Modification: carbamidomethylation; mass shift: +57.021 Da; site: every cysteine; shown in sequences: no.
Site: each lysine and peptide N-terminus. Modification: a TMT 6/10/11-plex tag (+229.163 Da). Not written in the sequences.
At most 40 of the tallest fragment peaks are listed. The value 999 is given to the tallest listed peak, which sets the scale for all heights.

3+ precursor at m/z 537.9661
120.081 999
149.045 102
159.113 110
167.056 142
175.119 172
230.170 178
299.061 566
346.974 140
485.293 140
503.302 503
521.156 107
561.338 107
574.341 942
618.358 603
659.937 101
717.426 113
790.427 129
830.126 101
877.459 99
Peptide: ATTAFSSVGTAITR (0.90)
Modifications: only the fixed ones | Monoisotopic mass: 1610.8831 Da | Bond coverage: 6 of 13 | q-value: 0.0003 | Protein: Tumor protein D52 isoform X1 (tpd52, A0A8M2B6H9) | Neutral mass: 1610.876 Da
Interpreted peaks: y1 +R (175.119) | y5 (561.338) | y6 +G (618.358) | y7 +V (717.426) | b3 +ATT (503.302) | b4 +A (574.341) | b3-H2O (485.293) | b6-H2O (790.427) | b7-H2O (877.459) | F immonium (120.081) | intact tag (230.170)

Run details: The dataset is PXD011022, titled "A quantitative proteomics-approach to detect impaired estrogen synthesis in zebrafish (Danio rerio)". The sample under study is from Danio rerio. Experimental condition: material: testis; time: 21 days exposure. The peptides result from digestion with trypsin. Instrument | Q Exactive.